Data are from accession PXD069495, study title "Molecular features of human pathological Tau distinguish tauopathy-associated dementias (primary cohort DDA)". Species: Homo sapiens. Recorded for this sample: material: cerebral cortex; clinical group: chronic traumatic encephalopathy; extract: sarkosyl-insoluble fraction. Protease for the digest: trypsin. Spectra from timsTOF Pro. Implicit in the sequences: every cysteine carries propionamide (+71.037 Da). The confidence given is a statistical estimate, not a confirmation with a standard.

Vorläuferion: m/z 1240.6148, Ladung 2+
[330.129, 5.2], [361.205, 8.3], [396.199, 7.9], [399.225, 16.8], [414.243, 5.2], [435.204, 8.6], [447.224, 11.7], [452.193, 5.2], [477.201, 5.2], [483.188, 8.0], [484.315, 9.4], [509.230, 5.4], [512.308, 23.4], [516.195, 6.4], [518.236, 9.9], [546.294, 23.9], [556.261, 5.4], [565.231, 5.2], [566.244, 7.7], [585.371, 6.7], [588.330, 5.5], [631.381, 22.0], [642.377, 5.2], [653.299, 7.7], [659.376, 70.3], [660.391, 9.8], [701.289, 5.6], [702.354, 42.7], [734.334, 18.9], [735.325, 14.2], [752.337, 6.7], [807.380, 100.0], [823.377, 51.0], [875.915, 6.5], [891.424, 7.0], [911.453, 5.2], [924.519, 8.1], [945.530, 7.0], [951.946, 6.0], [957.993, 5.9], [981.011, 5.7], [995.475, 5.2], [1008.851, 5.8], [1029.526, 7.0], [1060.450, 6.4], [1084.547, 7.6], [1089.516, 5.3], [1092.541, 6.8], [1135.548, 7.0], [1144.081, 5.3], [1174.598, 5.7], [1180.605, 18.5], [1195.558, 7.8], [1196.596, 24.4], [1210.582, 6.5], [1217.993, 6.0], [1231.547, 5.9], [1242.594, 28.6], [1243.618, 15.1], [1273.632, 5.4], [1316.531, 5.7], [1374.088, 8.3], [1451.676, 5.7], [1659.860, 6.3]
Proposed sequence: none found
Neutral mass: 2479.215 Da